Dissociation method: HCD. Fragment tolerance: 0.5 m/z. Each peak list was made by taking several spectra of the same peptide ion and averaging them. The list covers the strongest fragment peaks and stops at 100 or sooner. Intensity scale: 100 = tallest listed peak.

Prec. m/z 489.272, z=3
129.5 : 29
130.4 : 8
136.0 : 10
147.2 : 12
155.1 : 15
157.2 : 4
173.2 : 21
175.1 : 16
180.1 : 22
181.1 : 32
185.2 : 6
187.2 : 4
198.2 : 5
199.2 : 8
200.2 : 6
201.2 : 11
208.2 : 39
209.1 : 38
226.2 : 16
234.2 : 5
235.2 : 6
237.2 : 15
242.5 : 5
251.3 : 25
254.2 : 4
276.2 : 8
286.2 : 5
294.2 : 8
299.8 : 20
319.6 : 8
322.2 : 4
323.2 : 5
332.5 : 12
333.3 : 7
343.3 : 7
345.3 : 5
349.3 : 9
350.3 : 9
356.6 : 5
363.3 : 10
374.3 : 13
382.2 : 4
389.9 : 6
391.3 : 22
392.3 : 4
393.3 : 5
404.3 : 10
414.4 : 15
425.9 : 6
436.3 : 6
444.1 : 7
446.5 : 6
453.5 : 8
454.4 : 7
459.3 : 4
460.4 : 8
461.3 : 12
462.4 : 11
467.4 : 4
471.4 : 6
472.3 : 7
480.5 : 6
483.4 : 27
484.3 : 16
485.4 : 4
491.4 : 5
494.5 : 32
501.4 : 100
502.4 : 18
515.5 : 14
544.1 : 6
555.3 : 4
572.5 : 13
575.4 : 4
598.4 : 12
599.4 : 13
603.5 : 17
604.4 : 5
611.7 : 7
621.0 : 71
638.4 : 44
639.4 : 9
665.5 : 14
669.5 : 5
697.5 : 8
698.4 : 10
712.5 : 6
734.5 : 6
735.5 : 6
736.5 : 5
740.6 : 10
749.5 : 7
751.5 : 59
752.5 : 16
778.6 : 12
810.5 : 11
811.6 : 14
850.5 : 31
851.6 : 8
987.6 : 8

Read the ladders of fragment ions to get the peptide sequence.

At charge 3+, a precursor m/z of 489.272 gives a neutral mass of 1464.794 Da.

y ladder as read from the C-terminus, with water plus a proton (19.018) as the base:
y1 175.1: +156.1 = R
y2 276.2: +101.1 = T
y3 404.3: +128.1 = K/Q
y4 501.4: +97.1 = P
y5 638.4: +137.0 = H
y6 751.5: +113.1 = L/I
y7 850.5: +99.0 = V
y8 987.6: +137.1 = H
Spacing between the final y ion and MH+: 478.2 = unidentified residues

The b series is read from the N-terminus and starts from a proton (1.007):
b2 226.2: +225.2 = a gap that may be K/Q + P (this step gives no order)
b3 323.2: +97.0 = P

The complement of y 987.6 lies 156.0 from b 323.2: a gap that may be R, or G + V (this step gives no order)

Reading, N- to C-terminus: <225.2>P<156.0>HVLHP(K/Q)TR (unresolved stretches are given as masses). Each L may be isoleucine.

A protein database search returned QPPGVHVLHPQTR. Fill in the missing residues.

QP accounts for the 225.2 gap (calc. 225.111).
GV accounts for the 156.0 gap (calc. 156.090).
The peptide's calculated mass is 1464.795 Da.

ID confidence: firm
Fragment matches:
  175.1 y1
  276.2 y2
  404.3 y3
  501.4 y4
  638.4 y5
  751.5 y6
  850.5 y7
  425.9 y7^2+
  987.6 y8
  494.5 y8^2+
  544.1 y9^2+
  572.5 y10^2+
  621.0 y11^2+
  669.5 y12^2+
  226.2 b2
  323.2 b3
  157.2 y1-18
  208.2 b2-18
  461.3 b5-18
  598.4 b6-18
  299.8 b6-18^2+
  697.5 b7-18
  810.5 b8-18
  198.2 a2
  251.3 y4^2+ or y6^3+
  363.3 b4-17 or y9^3+
  502.4 y4 13C
  639.4 y5 13C
  752.5 y6 13C
  851.6 y7 13C